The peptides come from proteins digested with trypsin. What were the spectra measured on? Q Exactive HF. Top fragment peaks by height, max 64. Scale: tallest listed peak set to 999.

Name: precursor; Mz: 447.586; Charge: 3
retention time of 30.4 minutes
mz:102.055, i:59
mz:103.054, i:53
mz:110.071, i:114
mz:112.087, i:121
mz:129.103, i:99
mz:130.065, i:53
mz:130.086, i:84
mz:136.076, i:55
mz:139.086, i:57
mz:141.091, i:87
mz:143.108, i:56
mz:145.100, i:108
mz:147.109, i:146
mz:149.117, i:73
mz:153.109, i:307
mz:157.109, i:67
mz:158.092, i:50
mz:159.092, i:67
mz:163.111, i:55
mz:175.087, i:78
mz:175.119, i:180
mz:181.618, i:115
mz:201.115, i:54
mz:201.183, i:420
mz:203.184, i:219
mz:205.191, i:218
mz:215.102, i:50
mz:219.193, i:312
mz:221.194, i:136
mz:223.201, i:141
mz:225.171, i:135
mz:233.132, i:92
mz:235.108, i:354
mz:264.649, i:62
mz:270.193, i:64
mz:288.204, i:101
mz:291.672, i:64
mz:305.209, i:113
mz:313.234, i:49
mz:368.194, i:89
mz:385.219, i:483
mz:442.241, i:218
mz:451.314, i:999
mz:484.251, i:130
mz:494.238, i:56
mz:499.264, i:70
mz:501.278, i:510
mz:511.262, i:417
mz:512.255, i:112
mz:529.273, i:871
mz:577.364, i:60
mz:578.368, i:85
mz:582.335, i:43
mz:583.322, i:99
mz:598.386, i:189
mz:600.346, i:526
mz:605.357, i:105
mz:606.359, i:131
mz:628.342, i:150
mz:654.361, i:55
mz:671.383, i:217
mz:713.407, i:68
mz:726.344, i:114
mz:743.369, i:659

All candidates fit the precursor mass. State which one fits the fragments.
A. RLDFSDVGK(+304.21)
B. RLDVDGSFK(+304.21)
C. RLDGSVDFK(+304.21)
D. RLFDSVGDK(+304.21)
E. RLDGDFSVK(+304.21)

Chosen: C (RLDGSVDFK(+304.21)). Count of matched b and y ions: 3 for A, 5 for B, 9 for C, 2 for D and 4 for E.

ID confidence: high
Interpreted peaks: Imm-R-NH3 112.087, b2+ 270.193, b3-NH3+ 368.194, b3+ 385.219, b4+ 442.241, y1+ 451.314, a5+ 501.278, b5-H2O+ 511.262, b5+ 529.273, y2+ 598.386, a6+ 600.346, b6+ 628.342, y3+ 713.407, b7-NH3+ 726.344, b7+ 743.369